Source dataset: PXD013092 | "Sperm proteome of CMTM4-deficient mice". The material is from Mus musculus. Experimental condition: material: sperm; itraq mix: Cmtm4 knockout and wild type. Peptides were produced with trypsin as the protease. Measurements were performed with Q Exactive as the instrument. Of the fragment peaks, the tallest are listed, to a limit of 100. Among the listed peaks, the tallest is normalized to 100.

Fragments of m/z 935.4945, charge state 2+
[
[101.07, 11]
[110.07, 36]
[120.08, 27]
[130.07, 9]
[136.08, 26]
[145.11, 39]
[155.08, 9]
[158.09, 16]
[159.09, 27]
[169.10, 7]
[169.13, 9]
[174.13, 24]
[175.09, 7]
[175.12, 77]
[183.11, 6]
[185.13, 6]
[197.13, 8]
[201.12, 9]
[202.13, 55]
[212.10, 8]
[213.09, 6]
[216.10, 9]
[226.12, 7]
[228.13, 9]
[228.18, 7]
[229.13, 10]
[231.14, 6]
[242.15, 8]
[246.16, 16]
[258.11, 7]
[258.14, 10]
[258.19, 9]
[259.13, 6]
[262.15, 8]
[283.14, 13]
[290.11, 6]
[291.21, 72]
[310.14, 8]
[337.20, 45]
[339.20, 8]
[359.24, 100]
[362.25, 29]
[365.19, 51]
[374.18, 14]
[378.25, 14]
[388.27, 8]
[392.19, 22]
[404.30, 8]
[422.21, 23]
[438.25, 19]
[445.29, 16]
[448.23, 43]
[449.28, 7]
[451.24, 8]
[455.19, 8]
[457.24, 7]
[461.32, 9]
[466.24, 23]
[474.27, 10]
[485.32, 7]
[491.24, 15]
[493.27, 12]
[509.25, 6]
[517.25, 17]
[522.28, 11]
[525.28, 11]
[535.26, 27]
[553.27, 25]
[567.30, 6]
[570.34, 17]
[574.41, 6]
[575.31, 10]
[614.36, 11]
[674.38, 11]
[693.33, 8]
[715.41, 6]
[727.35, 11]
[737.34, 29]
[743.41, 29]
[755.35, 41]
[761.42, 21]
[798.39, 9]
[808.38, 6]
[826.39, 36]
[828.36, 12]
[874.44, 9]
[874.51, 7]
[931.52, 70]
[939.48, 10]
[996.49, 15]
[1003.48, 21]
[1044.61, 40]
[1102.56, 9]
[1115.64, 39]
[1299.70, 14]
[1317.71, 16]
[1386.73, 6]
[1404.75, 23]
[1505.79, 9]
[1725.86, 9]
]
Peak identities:
ion	m/z
y1	175.12
y2	246.16
y3	359.24
y4	474.27
y5	575.31
y6	674.38
y7	761.42
y8	874.51
y9	931.52
y10	1044.61
y11	1115.64
y12	1317.71
y13	1404.75
y14	1505.79
b1	202.13
b2	365.19
b3	466.24
b4	553.27
b5	755.35
b6	826.39
b8	996.49
y1-NH3	158.09
y2-NH3	229.13
y4-NH3	457.24
y7-H2O	743.41
y12-H2O	1299.70
y13-H2O	1386.73
b3-H2O	448.23
b4-H2O	535.26
b5-H2O	737.34
b6-H2O	808.38
a1	174.13
a2	337.20
a3	438.25
a4	525.28
a5	727.35
a6	798.39
int. LS-H2O	183.11
int. AI	185.13
int. LS	201.12
int. AIG	242.15
int. GLS	258.14
int. SW(+15.99)	290.11
imm(Y)	136.08
imm(W)	159.09
intact tag	145.11
Candidate: (+144.10)-GYTSW(+15.99)AIGLSVTDLAR, 0.90
Formula: C81[13C]3H132N21[15N]O26 | Calculated monoisotopic mass: 1868.9754 Da | Share of listed intensity explained: 63% | Species: Mus musculus | Order taken from the database: none